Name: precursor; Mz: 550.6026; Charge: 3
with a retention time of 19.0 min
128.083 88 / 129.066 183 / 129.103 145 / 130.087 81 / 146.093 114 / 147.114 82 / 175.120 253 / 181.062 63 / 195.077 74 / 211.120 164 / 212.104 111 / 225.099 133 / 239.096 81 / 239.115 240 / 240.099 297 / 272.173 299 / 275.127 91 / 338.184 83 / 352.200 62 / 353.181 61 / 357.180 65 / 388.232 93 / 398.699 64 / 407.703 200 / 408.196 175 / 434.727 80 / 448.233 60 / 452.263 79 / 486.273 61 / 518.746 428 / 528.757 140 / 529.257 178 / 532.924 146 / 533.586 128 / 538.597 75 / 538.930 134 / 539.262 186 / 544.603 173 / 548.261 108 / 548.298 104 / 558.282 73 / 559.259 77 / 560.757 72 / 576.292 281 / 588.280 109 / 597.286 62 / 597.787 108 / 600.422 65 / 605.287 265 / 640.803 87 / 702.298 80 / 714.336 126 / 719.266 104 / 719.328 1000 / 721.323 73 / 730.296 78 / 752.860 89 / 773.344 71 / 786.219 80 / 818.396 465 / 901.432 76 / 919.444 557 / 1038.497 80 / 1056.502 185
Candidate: QQLSHHTVNGC[+57.0215]NVR (near certain, 99%)
Elemental formula: C66H108N26O22S
Calculated mass: 1648.7852 Da
Error: +0.5 ppm
Backbone bonds with an ion: 10 of 13
What each peak is: y6 719.328, y8 919.444, y7 818.396, b2-NH3 240.099, b5-H2O 576.292, y5 605.287, y1 175.120, b2-H2O 239.115, b7-H2O^2 407.703, y9 1056.502, y9^2 isotope 529.257, b7-NH3^2 408.196, precursor-H2O^3 544.603, y9^2 528.757, internal SH 225.099, b6-NH3 714.336, y10-H2O^2 588.280, y4 548.261, y3 388.232, internal HH 275.127, y13-NH3^2 752.860, y11^2 640.803, internal LSH 338.184, y6-NH3 702.298, y9-H2O 1038.497, y8-H2O 901.432, b6-H2O^2 357.180, y10^2 597.286, b3-H2O 352.200, b3-NH3 353.181

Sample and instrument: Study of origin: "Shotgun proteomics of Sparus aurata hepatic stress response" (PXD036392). Derived from Sparus aurata. Sample conditions: material: liver; trial: overcrowding; time: 54 days. The sample was digested using trypsin. The instrument used was Q Exactive.